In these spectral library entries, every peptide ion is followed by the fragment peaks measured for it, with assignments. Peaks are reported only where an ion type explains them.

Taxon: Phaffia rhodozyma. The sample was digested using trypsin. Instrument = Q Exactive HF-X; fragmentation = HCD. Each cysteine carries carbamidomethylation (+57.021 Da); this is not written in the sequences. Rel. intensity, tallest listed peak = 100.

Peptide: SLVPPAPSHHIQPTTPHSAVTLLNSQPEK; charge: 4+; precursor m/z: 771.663
110.071;10% [immonium H]
129.102;8% [y1-H2O]
147.113;8% [y1]
173.128;55% [a2]
197.128;6% [int. VP]
201.123;100% [b2]
266.149;7% [int. PPA]
300.191;13% [b3]
373.208;34% [y3]
483.251;18% [y4-H2O]
587.294;9% [int. PPAPSH]
588.296;10% [y5]
672.850;9% [b13-NH3^2+]
696.867;16% [y26^4+]
697.116;26% [y26^4+ isotope]
697.368;17% [y26^4+ 2nd isotope]
702.341;16% [y6]
733.388;6% [y20^3+]
733.722;11% [y20^3+ isotope]
760.904;11% [y14^2+]
815.425;18% [y7]
840.436;10% [y23^3+]
896.467;14% [y25^3+]
896.802;26% [y25^3+ isotope]
910.476;12% [y17^2+]
928.503;7% [y8]
928.816;39% [y26^3+]
929.152;78% [y26^3+ isotope]
965.493;12% [y18-H2O^2+]
1029.557;26% [y9]
1128.617;9% [y10]
1199.657;10% [y11]
1286.689;11% [y12]
Assignment confidence: firm, 99%

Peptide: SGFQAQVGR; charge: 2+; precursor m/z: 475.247
117.066;3% [a2]
120.081;100% [immonium F]
145.061;6% [b2]
158.092;2% [y1-NH3]
172.108;2% [int. QA-CO]
175.119;7% [y1]
177.102;9% [int. GF-CO]
200.103;4% [int. QA]
205.097;4% [int. GF]
215.114;2% [y2-NH3]
232.140;22% [y2]
248.139;1% [int. FQ-CO]
274.118;3% [b3-H2O]
276.134;16% [int. FQ]
292.129;12% [b3]
299.171;1% [int. AQV]
314.182;3% [y3-NH3]
328.162;1% [int. QAQ]
329.685;3% [y6^2+]
331.208;18% [y3]
333.155;3% [int. GFQ]
347.170;1% [int. FQA]
394.706;4% [y7-NH3^2+]
402.177;1% [b4-H2O]
403.158;1% [b4-NH3]
403.219;2% [y7^2+]
420.187;3% [b4]
441.256;4% [y4-H2O]
442.239;5% [y4-NH3]
459.267;26% [y4]
473.215;1% [b5-H2O]
491.223;3% [b5]
513.278;2% [y5-NH3]
530.304;91% [y5]
641.336;25% [y6-NH3]
658.362;52% [y6]
805.431;7% [y7]
845.425;1% [y8-NH3]
862.453;2% [y8]
Assignment confidence: firm, 99%

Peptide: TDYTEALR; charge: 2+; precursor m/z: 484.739
136.076;100% [immonium Y]
175.119;27% [y1]
189.087;26% [a2]
217.082;34% [b2]
359.239;14% [y3]
488.283;26% [y4]
589.330;49% [y5]
752.393;65% [y6]
867.422;12% [y7]
Assignment confidence: firm, 99%